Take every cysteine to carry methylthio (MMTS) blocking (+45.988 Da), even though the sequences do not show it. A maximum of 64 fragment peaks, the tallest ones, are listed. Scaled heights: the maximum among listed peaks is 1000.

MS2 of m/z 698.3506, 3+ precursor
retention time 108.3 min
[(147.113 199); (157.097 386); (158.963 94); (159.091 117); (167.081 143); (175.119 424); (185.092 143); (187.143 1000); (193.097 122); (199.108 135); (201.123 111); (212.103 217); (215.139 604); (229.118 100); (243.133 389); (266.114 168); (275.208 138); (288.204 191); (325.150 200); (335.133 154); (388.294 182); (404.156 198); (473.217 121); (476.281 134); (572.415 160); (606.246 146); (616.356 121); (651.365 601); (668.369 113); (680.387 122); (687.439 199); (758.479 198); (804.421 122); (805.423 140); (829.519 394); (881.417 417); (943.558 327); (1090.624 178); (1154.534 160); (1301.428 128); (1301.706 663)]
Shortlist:
1. EGPSSGYNPNFNAADAILKK - almost certain, 99%
Elemental formula: C92H141N25O31
Calculated monoisotopic mass: 2092.0225 Da
Precursor error: +3.6 ppm
Backbone bonds with an ion: 10 of 19
Protein: Probable transporter MCH4 (MCH4, Q08268)
Protein positions: 35-54
Organism: Saccharomyces cerevisiae
Precursor neutral mass: 2092.030 Da
Residues whose order the peaks leave open: E1-N8, P9-N10, A16-I17
Fragment assignments:
[(147.113 199) <y1>; (157.097 386) <?>; (158.963 94) <?>; (159.091 117) <?>; (167.081 143) <?>; (175.119 424) <?>; (185.092 143) <?>; (187.143 1000) <?>; (193.097 122) <?>; (199.108 135) <?>; (201.123 111) <?>; (212.103 217) <?>; (215.139 604) <?>; (229.118 100) <?>; (243.133 389) <?>; (266.114 168) <b3-H2O>; (275.208 138) <y2>; (288.204 191) <?>; (325.150 200) <?>; (335.133 154) <internal GYN>; (388.294 182) <y3>; (404.156 198) <?>; (473.217 121) <internal NPNF>; (476.281 134) <?>; (572.415 160) <y5>; (606.246 146) <?>; (616.356 121) <?>; (651.365 601) <y12++>; (668.369 113) <?>; (680.387 122) <?>; (687.439 199) <y6>; (758.479 198) <y7>; (804.421 122) <?>; (805.423 140) <?>; (829.519 394) <y8>; (881.417 417) <?>; (943.558 327) <y9>; (1090.624 178) <y10>; (1154.534 160) <?>; (1301.428 128) <?>; (1301.706 663) <y12>]

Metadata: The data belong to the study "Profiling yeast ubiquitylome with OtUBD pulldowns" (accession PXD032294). The biological source of the sample is Saccharomyces cerevisiae. Sample conditions: material: whole cell lysate, affinity pulldown eluate; medium: YPD; time: mid-exponential phase. Digestion was done with trypsin. What were the spectra measured on? Q Exactive.